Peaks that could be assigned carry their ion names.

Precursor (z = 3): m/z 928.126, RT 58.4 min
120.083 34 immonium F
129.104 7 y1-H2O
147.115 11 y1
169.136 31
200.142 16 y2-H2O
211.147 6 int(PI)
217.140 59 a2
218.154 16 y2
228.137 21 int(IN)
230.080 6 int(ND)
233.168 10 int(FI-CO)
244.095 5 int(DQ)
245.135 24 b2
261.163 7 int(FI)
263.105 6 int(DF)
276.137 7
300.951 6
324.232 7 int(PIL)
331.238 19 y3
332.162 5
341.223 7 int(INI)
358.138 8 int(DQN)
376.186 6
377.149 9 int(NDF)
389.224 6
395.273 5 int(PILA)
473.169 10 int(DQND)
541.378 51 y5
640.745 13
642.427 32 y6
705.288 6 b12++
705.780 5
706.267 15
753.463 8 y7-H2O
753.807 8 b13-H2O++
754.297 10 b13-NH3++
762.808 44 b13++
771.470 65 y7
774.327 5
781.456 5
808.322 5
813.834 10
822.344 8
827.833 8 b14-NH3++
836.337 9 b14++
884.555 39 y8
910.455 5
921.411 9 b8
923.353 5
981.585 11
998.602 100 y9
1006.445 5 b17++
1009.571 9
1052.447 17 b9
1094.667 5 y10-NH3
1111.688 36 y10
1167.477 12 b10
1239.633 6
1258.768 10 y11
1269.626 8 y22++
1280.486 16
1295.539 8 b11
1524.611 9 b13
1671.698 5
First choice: IMSSAM(+15.99)HFMDQNDFINIETPILAK
Match confidence: probable, 95%
Next best: nothing close
Chemical formula: C122H192N30O38S3 | Share of listed intensity explained: 81% | Bond coverage: 16 of 23 | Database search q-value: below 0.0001 | Observed mass: 2781.356 Da | Order taken from the database: I1-M2, S3-F8, P20-I21

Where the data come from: Protein cleavage by trypsin. Note that the data were acquired on Q Exactive HF-X with HCD fragmentation.